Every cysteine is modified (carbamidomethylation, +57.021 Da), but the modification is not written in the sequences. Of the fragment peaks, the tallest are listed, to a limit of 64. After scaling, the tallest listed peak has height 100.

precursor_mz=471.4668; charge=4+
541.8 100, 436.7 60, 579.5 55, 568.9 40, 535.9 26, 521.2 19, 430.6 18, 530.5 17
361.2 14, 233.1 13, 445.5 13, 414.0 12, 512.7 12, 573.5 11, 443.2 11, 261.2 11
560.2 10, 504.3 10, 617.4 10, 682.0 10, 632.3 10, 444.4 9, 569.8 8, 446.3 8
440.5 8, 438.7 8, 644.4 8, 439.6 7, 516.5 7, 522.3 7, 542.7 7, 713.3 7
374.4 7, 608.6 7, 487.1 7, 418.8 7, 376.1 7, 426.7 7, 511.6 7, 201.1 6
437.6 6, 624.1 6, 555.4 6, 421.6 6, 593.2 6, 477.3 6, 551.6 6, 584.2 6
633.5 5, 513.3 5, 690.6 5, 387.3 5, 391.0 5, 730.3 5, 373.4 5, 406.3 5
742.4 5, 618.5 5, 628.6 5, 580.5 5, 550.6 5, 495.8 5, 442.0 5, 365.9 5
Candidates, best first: {"FIKDNEDKQDECWR": 0.99}
Mods: only the fixed ones
Chemical formula: C80H119N23O28S
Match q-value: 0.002
Ion assignments:
233.1,a2
261.2,b2
361.2,y2
504.3,b4
521.2,y3
522.3,y3 iso1
541.8,y12^3
568.9,y8^2
579.5,y13^3
617.4,b10^2
632.3,y4-H2O
682.0,b11^2

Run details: Sample organism: Euglena gracilis. Conditions of this sample: strain: Z1; medium: Hutner's medium; material: flagellar fraction. Protease used: trypsin. The spectra come from LTQ Orbitrap Velos, and fragmentation was by CID. Low-resolution MS/MS; allow 0.5 m/z on fragment masses.